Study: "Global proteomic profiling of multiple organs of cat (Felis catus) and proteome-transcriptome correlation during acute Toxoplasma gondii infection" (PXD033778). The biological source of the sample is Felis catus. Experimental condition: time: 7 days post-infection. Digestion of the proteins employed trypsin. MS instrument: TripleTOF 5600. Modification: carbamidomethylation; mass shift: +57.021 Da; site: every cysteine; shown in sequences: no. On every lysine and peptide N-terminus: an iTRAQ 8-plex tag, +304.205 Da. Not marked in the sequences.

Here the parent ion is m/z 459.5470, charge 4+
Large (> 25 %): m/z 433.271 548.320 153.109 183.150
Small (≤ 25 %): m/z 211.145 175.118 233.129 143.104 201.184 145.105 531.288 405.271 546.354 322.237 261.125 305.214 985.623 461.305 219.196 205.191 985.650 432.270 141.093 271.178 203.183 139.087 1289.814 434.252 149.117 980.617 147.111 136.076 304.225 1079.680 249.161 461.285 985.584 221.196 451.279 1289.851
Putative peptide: QLPLVKPYLR
Probability correct: 99%
Not ruled out: none
PTMs: only the fixed ones; Elemental formula: C73[13C]14H147N21[15N]2O19; Calculated mass: 1834.1654 Da; Intensity explained: 62%; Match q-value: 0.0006; Observed mass: 1834.159 Da; Order taken from the database: P3-L4, P7-L9
Assigned peaks: 136.076 (Imm-Y), 175.118 (y1), 183.150 (internal-LP-28), 211.145 (internal-LP), 233.129 (internal-PY-28), 261.125 (internal-PY), 271.178 (y2-17), 305.214 (tag ion), 405.271 (a1), 433.271 (b1), 531.288 (y4-17), 546.354 (b2), 548.320 (y4), 980.617 (y5), 1079.680 (y6), 1289.814 (y8)